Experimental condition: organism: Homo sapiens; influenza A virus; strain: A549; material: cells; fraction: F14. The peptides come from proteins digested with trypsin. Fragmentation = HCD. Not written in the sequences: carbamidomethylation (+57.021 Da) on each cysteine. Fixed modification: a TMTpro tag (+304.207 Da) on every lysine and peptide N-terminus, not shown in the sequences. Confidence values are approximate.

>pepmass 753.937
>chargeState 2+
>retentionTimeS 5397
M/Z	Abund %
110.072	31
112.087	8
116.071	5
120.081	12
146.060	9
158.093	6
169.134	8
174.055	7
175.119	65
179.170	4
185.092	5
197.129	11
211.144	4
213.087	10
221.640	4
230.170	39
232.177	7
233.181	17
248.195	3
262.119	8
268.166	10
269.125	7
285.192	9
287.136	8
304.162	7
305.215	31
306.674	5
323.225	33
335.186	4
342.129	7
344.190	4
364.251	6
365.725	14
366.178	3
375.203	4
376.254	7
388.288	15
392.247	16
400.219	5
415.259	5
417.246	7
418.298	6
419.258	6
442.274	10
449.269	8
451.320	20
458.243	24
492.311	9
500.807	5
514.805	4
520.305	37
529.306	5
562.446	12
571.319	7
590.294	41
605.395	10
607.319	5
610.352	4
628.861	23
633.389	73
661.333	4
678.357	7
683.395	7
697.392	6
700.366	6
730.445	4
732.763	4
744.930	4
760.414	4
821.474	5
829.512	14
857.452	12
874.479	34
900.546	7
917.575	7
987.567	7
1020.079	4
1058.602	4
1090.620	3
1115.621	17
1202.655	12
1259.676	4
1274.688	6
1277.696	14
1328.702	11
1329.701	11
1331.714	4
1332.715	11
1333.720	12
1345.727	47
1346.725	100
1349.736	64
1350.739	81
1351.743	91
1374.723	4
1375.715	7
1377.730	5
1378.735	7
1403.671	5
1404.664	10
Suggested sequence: SGALPVAW[+3.9949]LER
Conf.: strong
Modified residues: oxidation to kynurenine on W8
Elemental formula: C62[13C]7H112N16[15N]2O19
Monoisotopic mass: 1505.8527 Da
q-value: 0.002
Species: Homo sapiens
Marked peaks:
112.087,imm. R-NH3
158.093,y1-NH3+
175.119,y1+
268.166,int. PVA
287.136,y2-NH3+
304.162,y2+
305.215,whole tag
364.251,a1+
375.203,int. AW[+3.9949]L
392.247,b1+
400.219,y3-NH3+
417.246,y3+
449.269,b2+
458.243,int. PVAW[+3.9949]
492.311,a3+
520.305,b3+
590.294,y4-NH3+
605.395,a4+
607.319,y4+
633.389,b4+
661.333,y5-NH3+
678.357,y5+
700.366,int. PVAW[+3.9949]LE
730.445,b5+
744.930,parent-H2O++
829.512,b6+
857.452,y7-NH3+
874.479,y7+
900.546,b7+
987.567,y8+
1058.602,y9+
1090.620,b8+
1115.621,y10+